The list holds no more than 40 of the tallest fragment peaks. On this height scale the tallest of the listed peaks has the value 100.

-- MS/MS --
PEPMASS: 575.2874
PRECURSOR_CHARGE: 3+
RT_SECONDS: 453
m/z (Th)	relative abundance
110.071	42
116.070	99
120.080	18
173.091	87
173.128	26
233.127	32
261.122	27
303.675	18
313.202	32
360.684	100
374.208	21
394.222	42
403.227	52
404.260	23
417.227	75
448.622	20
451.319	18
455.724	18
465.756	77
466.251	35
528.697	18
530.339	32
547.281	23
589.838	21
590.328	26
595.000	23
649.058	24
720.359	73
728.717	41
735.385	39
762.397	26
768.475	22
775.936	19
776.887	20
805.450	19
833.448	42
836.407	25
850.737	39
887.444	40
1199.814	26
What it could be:
1. (tmtpro)-YHDIPYIESEGP: 0.99
PTMs: a TMTpro tag on the N-terminus; Molecular formula: C73[13C]7H115N15[15N]2O25; Calculated monoisotopic mass: 1722.8426 Da; Backbone bonds with an ion: 6 of 11; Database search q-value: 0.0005; Organism: Homo sapiens; Order not fixed by the main ion series: Y1-D3, I7-E10
Assignments: 110.071 (Imm-H); 116.070 (y(1)); 173.091 (y(2)); 233.127 (internal PY-CO); 261.122 (internal PY); 360.684 (b(3)^2); 374.208 (internal IPY); 417.227 (b(4)^2); 465.756 (b(5)^2); 547.281 (b(6)^2); 720.359 (b(3)); 805.450 (a(4)); 833.448 (b(4))

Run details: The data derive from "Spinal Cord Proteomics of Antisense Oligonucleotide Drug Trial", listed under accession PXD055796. The sample was sourced from Homo sapiens. Recorded for this sample: run type: fraction series; material: spinal cord tissue; extract: high-pH reversed-phase peptide fraction; fraction: 49. The proteins underwent trypsin digestion. The fragmentation method was HCD, and the measurements were made on Orbitrap Astral.